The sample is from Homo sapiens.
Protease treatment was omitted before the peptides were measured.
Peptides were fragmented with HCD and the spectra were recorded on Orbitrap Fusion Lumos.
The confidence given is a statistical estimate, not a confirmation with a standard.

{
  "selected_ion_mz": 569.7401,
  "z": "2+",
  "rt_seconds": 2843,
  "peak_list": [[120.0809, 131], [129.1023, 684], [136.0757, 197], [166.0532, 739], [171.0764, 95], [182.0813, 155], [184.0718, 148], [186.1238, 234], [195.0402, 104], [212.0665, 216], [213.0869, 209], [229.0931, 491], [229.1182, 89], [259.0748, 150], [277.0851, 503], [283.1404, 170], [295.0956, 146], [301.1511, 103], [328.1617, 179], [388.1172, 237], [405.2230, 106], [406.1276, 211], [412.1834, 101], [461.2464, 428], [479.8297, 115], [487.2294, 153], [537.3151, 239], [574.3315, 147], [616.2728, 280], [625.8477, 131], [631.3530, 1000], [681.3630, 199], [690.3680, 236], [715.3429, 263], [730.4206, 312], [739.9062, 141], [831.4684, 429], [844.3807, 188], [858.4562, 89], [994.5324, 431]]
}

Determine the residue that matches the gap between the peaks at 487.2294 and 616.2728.
For a gap of 129.0434, the match is glutamate (E), with residue mass 129.0426.

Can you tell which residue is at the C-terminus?
Methionine, i.e. M.

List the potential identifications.
DGKWEVEEM(ox)
Reliability: 0.99

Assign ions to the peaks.
| m/z | ion |
|---|---|
| 166.0532 | y1 |
| 277.0851 | y2-H2O |
| 616.2728 | b5 |
| 715.3429 | b6 |
| 406.1276 | y3-H2O |
| 844.3807 | b7 |
| 283.1404 | b3-H2O |
| 487.2294 | b4 |
| 295.0956 | y2 |
| 301.1511 | b3 |
Probable second peptide in the scan: NNVEAGKYTVGLGQTR [z=3] - b2 229.0931, b3 328.1617, y4 461.2464, y5 574.3315, y6 631.3530, y7 730.4206, y8 831.4684, y9 994.5324